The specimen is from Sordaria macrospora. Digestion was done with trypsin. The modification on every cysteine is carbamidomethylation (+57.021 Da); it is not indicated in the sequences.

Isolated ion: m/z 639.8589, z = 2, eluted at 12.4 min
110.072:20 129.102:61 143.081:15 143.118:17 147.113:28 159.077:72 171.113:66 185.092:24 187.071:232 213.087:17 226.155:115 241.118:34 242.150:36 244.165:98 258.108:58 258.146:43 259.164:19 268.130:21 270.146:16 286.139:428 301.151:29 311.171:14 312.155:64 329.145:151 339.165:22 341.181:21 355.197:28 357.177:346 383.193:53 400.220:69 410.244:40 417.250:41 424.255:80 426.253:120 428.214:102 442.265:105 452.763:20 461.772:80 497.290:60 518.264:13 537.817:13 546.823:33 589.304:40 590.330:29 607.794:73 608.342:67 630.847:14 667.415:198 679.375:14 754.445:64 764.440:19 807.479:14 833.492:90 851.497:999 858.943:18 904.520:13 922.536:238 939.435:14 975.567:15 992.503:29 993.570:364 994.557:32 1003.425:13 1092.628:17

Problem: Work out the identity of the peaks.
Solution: 147.11 -> y1 +K; 244.17 -> y2 +P; 442.27 -> y4 +PT; 667.42 -> y6 +PK; 754.45 -> y7 +S; 851.50 -> y8 +P; 426.25 -> y8++; 922.54 -> y9 +A; 461.77 -> y9++; 993.57 -> y10 +A; 497.29 -> y10++; 546.82 -> y11++ +V; 187.07 -> b2 +DA; 286.14 -> b3 +V; 357.18 -> b4 +A; 428.21 -> b5 +A; 129.10 -> y1-H2O; 226.16 -> y2-H2O; 424.26 -> y4-H2O; 833.49 -> y8-H2O; 417.25 -> y8-H2O++; 904.52 -> y9-H2O; 452.76 -> y9-H2O++; 975.57 -> y10-H2O; 537.82 -> y11-H2O++; 268.13 -> b3-H2O; 339.17 -> b4-H2O; 159.08 -> a2; 258.15 -> a3; 400.22 -> a5; 630.85 -> prec-H2O++; 143.08 -> int AA; 143.12 -> int AV-CO; 171.11 -> int AV; 185.09 -> int PS; 242.15 -> int AVA; 608.34 -> int PSPKPT

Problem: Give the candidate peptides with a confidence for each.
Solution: DAVAAPSPKPTPK, 0.99